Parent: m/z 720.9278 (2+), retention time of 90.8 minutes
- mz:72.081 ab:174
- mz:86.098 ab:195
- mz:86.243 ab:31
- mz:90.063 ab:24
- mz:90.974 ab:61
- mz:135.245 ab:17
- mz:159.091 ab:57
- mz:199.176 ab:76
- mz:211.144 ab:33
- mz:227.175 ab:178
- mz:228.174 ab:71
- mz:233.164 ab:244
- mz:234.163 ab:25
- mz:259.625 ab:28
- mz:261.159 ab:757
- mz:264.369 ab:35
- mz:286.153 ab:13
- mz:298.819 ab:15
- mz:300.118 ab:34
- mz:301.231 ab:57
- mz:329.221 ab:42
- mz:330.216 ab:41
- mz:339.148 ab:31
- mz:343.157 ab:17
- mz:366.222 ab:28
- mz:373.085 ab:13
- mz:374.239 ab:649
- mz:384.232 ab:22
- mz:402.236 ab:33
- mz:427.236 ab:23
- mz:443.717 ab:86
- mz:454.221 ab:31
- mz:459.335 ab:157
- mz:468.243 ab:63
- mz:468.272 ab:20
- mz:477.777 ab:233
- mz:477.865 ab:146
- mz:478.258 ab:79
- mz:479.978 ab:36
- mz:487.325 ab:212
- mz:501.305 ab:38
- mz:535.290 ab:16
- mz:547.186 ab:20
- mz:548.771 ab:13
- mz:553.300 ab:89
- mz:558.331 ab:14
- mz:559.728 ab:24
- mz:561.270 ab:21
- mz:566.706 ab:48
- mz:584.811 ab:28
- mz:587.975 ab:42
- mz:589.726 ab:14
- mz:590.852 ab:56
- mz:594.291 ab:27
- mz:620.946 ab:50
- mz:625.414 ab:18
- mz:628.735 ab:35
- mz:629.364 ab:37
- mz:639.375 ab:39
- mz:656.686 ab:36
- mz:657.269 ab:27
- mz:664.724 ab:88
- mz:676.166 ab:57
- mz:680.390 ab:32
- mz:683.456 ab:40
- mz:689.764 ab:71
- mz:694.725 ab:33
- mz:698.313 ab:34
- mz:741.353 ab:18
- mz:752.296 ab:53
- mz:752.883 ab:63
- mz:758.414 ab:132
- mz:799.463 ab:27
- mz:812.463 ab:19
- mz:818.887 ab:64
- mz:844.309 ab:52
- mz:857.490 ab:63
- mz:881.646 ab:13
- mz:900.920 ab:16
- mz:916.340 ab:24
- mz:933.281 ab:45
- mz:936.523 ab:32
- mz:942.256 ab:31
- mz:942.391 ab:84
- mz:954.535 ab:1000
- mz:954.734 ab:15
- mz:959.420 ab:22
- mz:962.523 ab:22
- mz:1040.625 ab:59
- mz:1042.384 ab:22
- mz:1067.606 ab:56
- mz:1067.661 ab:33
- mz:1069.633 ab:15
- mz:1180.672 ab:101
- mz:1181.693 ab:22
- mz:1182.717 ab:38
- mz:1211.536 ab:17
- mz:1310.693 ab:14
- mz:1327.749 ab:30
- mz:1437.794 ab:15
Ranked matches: {"IFILPVEGAVQVR": 0.99}
Mods: none
Cleavages seen: 9 of 12
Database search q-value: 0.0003
Protein: Nitrogen regulatory protein GlnK1 (glnK1, B8ZYW0)
Protein positions: 101-113
Fragment assignments:
954.535 → y(9)
261.159 → b(2)
374.239 → b(3)
233.164 → a(2)
477.777 → y(9) 2+
487.325 → b(4)
86.098 → immonium L/I
227.175 → IL internal
72.081 → immonium V
758.414 → y(7)
857.490 → y(8)
1067.606 → y(10)
590.852 → y(11) 2+
683.456 → b(6)
501.305 → y(4)
629.364 → y(6)
211.144 → LP internal
402.236 → y(3)
936.523 → y(9)-H2O
1327.749 → y(12)
384.232 → y(3)-H2O

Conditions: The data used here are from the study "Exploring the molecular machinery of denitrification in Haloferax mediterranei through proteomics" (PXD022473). The sample was taken from Haloferax mediterranei ATCC 33500. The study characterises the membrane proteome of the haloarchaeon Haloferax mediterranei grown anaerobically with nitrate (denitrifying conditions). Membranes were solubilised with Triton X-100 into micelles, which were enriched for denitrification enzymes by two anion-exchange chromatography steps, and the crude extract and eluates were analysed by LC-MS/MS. Experimental condition: strain: R-4 (ATCC 33500); material: membrane fraction (detergent micelles); genotype: wild type; treatment: anaerobic with 50 mM nitrate (denitrifying); time: 6 days anaerobic incubation; medium: 20% salt water with 0.5% yeast extract; extract: Triton X-100 solubilised membrane proteins; method: reversed-phase peptide LC, positive ESI QTOF, Auto MS/MS. The peptides come from proteins digested with trypsin. For these spectra the fragmentation method was CID.